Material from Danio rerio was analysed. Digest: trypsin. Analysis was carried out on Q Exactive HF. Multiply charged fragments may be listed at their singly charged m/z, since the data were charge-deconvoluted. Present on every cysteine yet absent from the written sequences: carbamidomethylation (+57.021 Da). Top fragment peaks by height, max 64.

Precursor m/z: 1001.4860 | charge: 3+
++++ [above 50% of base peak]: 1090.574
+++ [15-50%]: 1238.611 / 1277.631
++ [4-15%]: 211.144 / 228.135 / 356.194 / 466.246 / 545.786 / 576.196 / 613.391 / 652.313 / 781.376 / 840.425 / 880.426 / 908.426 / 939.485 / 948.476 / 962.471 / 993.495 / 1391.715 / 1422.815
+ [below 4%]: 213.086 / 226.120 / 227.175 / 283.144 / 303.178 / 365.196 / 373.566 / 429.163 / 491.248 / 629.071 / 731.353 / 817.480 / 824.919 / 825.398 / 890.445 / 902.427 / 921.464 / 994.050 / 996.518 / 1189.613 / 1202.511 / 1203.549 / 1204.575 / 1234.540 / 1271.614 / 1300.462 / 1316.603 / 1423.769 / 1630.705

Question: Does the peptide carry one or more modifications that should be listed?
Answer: Yes; oxidation on M16.

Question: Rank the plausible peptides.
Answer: LDFIDHVVGNQPDSEM(+15.99)VPIVEWYQR (confidence 99%)

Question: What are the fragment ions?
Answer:
y2: 303.178
y3: 466.246
y4: 652.313
y5: 781.376
y6: 880.426
y7: 993.495
y8: 1090.574
y8²⁺: 545.786
y9: 1189.613
b7: 840.425
b8: 939.485
b9: 996.518
b11: 1238.611
y13-H2O²⁺: 825.398
PI internal: 211.144
PD internal: 213.086
QP internal: 226.120
PDSE internal: 429.163
PDSEM(+15.99) internal: 576.196

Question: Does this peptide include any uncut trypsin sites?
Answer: No missed cleavages.

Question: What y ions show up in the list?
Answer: y2, y3, y4, y5, y6, y7, y8 and y9.

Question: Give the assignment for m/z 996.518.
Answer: The annotation at m/z 996.518 is b9, which stands for the first 9 residues (LDFIDHVVG), charge 1+.